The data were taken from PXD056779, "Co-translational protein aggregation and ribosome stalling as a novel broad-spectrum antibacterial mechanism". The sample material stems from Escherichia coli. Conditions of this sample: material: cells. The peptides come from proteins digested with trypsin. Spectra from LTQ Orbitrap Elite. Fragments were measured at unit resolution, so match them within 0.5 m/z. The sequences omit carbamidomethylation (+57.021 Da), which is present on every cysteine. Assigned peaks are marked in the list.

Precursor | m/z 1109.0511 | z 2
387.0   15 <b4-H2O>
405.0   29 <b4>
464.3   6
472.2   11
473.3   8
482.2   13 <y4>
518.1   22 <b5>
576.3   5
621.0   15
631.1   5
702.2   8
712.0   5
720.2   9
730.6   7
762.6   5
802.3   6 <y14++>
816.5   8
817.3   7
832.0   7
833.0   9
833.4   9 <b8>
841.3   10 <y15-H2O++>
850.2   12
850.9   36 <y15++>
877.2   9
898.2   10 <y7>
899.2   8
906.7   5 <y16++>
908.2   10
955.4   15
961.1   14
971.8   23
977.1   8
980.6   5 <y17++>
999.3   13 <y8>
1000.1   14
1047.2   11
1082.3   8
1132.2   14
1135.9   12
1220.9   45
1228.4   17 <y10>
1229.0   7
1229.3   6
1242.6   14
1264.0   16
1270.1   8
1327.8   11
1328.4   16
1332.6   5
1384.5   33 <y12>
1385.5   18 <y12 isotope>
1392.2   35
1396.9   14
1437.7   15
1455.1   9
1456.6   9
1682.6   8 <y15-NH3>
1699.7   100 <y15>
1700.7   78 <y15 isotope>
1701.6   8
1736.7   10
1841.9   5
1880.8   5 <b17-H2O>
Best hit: SAVFIPFAGVTQTWDDYTAK [99%]
Mods: none
Chemical formula: C104H149N23O31
Precursor mass error: +3.9 ppm
Observed mass: 2216.088 Da
Order not fixed by the main ion series: S1-V3, F7-A8, G9-V10, T11-Q12, W14-D16, Y17-K20